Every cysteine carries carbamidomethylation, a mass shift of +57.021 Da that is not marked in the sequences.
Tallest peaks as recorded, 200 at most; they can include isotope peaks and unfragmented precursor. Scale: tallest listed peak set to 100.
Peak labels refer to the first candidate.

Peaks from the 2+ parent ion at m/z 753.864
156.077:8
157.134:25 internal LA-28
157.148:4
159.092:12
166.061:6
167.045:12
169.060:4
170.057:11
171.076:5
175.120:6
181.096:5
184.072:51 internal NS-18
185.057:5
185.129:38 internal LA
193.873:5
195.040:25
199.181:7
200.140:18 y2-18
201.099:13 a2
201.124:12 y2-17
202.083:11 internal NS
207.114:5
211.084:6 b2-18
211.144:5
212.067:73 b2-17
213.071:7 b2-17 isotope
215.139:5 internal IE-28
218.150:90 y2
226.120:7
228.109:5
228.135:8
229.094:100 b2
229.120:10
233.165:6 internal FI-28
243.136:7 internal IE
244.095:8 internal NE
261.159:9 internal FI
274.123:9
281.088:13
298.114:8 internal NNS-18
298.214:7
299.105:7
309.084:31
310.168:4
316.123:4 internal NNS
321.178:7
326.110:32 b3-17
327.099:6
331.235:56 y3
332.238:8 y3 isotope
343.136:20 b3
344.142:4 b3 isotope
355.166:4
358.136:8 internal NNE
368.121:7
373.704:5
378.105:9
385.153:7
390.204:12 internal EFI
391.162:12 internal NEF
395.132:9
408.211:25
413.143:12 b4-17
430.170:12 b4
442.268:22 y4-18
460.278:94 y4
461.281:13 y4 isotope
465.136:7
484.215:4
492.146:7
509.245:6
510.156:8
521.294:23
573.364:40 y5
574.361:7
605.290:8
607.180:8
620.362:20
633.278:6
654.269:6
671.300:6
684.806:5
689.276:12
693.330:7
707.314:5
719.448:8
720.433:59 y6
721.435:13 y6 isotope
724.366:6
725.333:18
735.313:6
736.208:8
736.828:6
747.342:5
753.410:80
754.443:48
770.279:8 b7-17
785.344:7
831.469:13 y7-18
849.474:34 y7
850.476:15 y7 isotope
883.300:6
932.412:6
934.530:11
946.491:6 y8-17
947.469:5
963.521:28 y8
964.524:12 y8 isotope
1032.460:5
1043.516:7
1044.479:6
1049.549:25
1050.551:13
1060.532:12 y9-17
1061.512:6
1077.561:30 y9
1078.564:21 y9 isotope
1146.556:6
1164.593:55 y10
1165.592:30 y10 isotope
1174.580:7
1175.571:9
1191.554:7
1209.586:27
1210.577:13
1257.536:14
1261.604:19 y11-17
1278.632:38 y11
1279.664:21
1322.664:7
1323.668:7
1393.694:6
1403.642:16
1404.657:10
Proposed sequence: NNNSNNEFIELAK
How sure: 99%
Modifications: none | Molecular formula: C63H99N19O24 | Calculated mass: 1505.7110 Da | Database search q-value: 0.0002

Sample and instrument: Sample details: organism: Plasmodium falciparum; strain: NF54; extract: streptavidin pull-down of biotinylated proteins; method: nanoLC-MS/MS Orbitrap Exploris 480 DDA positive mode. The digesting enzyme was trypsin. Fragment ions were generated by HCD.